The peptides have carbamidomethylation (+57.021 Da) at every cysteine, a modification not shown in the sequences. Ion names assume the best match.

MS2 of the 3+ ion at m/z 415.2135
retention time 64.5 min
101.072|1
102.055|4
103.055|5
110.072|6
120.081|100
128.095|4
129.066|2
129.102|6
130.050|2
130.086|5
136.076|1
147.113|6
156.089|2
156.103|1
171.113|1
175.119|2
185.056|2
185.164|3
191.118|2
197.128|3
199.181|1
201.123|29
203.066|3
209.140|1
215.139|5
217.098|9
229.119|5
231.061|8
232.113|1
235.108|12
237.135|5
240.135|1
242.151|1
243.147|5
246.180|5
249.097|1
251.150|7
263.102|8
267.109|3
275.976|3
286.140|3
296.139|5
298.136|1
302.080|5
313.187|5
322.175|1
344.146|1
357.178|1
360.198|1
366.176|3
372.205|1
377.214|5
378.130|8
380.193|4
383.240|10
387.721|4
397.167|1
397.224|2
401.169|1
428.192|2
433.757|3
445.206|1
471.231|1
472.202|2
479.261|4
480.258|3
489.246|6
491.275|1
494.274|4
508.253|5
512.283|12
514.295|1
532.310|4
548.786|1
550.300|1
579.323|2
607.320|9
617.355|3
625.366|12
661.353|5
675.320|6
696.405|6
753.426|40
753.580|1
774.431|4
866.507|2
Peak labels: y1 = 147.113, y2 = 246.180, y3 = 383.240, y4 = 512.283, y5 = 625.366, y5 2+ = 313.187, y6 = 696.405, y7 = 753.426, y7 2+ = 377.214, y8 = 866.507, y8 2+ = 433.757, y9 2+ = 491.275, y10 2+ = 548.786, b2 = 263.102, b3 = 378.130, y1-H2O = 129.102, y1-NH3 = 130.086, y4-H2O = 494.274, a2 = 235.108, GA-CO internal = 101.072, GA internal = 129.066, IG internal = 171.113, DI-CO internal = 201.123, DD-CO internal = 203.066, HV-CO internal = 209.140, DI internal = 229.119, DD internal = 231.061, HV internal = 237.135, IGA internal = 242.151, EH-H2O internal = 249.097, EH internal = 267.109, DIG internal = 286.140, DDI internal = 344.146, DIGA internal = 357.178, EHV internal = 366.176, LEH internal = 380.193, DDIG internal = 401.169, LEHV internal = 479.261, imm E = 102.055, imm H = 110.072, imm F = 120.081
Potential peptides:
#1 FDDIGALEHVK - near certain, 99%
Modifications: none; Formula: C56H86N14O18; Calculated monoisotopic mass: 1242.6245 Da; Precursor mass error: -4.6 ppm; Intensity explained: 71%; Backbone bonds with an ion: 10 of 10; Neutral mass: 1242.619 Da; Stretches of unproven order: none

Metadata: The biological material was derived from Arabidopsis thaliana. Experimental condition: strain: Columbia-0; genotype: wild type. Protease for the digest: trypsin. Spectra were recorded on Q Exactive HF using HCD fragmentation.